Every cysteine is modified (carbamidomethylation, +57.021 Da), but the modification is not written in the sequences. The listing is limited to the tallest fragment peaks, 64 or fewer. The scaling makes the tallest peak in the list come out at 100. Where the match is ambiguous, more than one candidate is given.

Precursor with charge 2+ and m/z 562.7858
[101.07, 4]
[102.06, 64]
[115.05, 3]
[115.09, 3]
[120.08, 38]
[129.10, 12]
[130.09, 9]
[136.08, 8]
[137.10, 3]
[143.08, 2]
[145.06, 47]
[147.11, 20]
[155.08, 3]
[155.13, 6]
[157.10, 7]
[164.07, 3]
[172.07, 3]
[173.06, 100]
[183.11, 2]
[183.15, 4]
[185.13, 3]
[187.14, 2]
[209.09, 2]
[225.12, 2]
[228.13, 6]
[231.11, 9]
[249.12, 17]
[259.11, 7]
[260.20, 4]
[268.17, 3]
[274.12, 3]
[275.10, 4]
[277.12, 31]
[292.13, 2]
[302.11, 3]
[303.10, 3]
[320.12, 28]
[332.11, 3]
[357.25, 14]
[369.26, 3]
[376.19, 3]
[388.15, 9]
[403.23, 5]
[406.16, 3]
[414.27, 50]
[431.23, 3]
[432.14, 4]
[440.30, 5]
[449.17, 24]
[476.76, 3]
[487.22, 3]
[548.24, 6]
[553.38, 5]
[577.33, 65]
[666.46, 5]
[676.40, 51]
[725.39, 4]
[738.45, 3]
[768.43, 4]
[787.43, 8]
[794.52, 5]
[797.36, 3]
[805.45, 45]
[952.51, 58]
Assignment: (carb)-EFEVYGPIK
Match confidence: 99%
Chemical formula: C53H77N11O16
Calculated monoisotopic mass: 1123.5550 Da
Mass error: +1.8 ppm
Backbone bonds with an ion: 8 of 8
Protein's organism: Homo sapiens
Neutral mass: 1123.557 Da
Peaks accounted for: 102.06 [Imm-E] | 120.08 [Imm-F] | 129.10 [y1-H2O+] | 130.09 [y1-NH3+] | 136.08 [Imm-Y] | 145.06 [a1+] | 147.11 [y1+] | 155.08 [GP internal] | 173.06 [b1+] | 249.12 [FE-CO internal] | 259.11 [FE-H2O internal] | 260.20 [y2+] | 268.17 [GPI internal] | 277.12 [FE internal] | 292.13 [a2+] | 302.11 [b2-H2O+] | 320.12 [b2+] | 357.25 [y3+] | 376.19 [FEV internal] | 414.27 [y4+] | 431.23 [YGPI internal] | 449.17 [b3+] | 476.76 [y8++] | 548.24 [b4+] | 577.33 [y5+] | 676.40 [y6+] | 787.43 [y7-H2O+] | 805.45 [y7+] | 952.51 [y8+]

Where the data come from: Species of origin: Homo sapiens. Sample details: material: cells; strain: 143B.TK- and its rho0 derivative (mixed); method: SILAC labelling, Q Exactive; silac mix: rho0 cells versus parental 143B.TK- cells. Enzyme: trypsin. The spectra were recorded with HCD fragmentation.